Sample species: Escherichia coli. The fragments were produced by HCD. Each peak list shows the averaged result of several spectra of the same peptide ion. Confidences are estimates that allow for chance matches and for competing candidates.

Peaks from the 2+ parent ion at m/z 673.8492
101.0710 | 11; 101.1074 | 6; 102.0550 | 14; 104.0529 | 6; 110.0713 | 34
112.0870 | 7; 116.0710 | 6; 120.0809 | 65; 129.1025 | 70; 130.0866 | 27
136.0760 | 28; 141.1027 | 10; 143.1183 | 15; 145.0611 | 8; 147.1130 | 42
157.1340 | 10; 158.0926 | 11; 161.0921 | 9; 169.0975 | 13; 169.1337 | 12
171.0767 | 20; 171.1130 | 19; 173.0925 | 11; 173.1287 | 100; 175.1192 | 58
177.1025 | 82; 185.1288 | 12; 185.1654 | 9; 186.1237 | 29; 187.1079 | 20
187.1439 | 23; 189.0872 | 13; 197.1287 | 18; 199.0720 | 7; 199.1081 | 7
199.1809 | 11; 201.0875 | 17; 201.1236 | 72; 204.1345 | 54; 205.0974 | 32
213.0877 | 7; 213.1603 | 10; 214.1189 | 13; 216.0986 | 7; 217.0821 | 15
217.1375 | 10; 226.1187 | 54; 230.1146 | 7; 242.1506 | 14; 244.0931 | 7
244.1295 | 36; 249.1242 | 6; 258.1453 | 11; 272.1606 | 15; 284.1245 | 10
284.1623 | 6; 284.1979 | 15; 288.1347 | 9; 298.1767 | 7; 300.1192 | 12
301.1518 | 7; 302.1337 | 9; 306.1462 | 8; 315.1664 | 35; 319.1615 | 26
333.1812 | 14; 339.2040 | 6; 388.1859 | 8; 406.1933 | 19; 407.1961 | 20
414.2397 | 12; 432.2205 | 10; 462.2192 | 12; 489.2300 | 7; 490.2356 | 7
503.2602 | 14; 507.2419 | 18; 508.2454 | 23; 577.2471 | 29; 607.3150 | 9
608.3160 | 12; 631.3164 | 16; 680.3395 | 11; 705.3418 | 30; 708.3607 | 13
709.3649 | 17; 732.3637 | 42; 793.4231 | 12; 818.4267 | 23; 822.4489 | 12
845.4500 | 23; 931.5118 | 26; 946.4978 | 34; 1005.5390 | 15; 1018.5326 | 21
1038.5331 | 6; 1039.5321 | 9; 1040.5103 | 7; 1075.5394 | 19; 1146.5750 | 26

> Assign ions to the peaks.
- y1, 175.1192
- y3, 432.2205
- y4, 503.2602
- y5, 631.3164
- y6, 732.3637
- y7, 845.4500
- y8, 946.4978
- y9, 1075.5394
- y10, 1146.5750
- b2, 201.1236
- b3, 272.1606
- y1-NH3, 158.0926
- a2, 173.1287
- internal AET-H2O, 284.1245
- internal TQA, 301.1518
- internal AET, 302.1337
- internal LTQA, 414.2397
- Q immonium, 101.0710
- E immonium, 102.0550
- R-NH3 immonium, 112.0870

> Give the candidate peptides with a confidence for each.
SLAETLTQAQER (99%)

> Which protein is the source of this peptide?
2-octaprenyl-6-methoxyphenol hydroxylase (ubiH, P25534), residues 308 to 319.